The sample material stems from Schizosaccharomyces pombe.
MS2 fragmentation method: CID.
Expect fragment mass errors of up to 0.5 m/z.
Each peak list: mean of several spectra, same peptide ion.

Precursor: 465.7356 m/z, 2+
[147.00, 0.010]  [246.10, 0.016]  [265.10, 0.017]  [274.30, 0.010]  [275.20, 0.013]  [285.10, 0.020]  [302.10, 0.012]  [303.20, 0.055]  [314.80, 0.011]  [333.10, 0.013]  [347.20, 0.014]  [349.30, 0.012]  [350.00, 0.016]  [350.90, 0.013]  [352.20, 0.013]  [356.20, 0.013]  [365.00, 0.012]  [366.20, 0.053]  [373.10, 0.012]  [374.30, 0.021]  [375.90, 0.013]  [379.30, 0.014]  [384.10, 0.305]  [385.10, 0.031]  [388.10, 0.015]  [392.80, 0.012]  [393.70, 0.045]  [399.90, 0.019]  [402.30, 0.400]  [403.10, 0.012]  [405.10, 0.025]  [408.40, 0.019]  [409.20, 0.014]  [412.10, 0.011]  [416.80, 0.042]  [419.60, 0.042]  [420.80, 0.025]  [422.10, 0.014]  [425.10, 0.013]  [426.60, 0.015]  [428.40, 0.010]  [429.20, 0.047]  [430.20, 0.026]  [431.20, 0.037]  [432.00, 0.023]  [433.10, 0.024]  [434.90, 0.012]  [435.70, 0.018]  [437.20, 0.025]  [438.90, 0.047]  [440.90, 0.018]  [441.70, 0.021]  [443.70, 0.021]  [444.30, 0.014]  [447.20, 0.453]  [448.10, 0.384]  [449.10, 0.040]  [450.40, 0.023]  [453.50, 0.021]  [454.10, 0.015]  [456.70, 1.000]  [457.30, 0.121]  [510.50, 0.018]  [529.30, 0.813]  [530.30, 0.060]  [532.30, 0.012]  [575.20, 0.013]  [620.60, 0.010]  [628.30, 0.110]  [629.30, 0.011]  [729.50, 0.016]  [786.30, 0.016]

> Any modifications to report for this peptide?
No, none.

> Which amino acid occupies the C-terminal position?
The residue is arginine (R).

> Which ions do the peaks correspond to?
529.30 y(4) | 393.70 y(7)²⁺ +GTV | 437.20 y(8)²⁺ +S | 402.30 b(5) | 374.30 a(5) | 628.30 b(7) or y(5) | 456.70 prec-H2O²⁺ | 403.10 b(5) iso1 | 530.30 y(4) iso1

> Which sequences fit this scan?
GSGTVPEQR (firm, 99%)